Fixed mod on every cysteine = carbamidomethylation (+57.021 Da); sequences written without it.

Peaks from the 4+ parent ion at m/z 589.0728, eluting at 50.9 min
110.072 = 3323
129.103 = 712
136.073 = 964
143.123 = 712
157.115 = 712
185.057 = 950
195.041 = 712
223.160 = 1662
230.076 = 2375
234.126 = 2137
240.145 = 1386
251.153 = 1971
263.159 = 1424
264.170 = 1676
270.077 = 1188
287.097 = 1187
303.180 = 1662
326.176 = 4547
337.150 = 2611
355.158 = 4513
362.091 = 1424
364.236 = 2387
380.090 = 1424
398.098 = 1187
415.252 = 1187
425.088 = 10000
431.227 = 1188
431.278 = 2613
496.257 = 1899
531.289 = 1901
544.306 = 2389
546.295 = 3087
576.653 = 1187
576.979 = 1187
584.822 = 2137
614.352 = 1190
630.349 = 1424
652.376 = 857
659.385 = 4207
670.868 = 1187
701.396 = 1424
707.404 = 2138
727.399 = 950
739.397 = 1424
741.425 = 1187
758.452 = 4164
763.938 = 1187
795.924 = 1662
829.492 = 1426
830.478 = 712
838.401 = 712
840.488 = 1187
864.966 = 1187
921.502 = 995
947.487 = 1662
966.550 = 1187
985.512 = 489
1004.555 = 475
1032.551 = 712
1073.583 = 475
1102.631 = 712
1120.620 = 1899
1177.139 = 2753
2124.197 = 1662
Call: DNGLLLHIHRAM[Oxidation]HAVIDRQK - 99%
Elemental formula: C101H169N35O28S | Explained intensity: 41% | Backbone bonds with an ion: 13 of 19 | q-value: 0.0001 | Species: Arabidopsis thaliana | Observed mass: 2352.262 Da | Residues the ladder does not order: D1-N2, R10-M12, R18-K20
Assignments: 431.278 y3, 546.295 y4, 659.385 y5, 758.452 y6, 829.492 y7, 415.252 y7²⁺, 966.550 y8, 670.868 y11²⁺, 739.397 y12²⁺, 795.924 y13²⁺, 576.653 y14³⁺, 614.352 y15³⁺, 2124.197 y18, 230.076 b2, 287.097 b3, 129.103 y1-H2O, 741.425 y6-NH3, 1120.620 y10-CH4SO, 763.938 y13-CH4SO²⁺, 270.077 b3-NH3, 584.822 prec-NH3⁴⁺, 1177.139 prec²⁺, 364.236 int(LLH), 110.072 imm. H

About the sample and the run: Sample: Arabidopsis thaliana. Cleavage enzyme: trypsin. The instrument was TripleTOF 5600.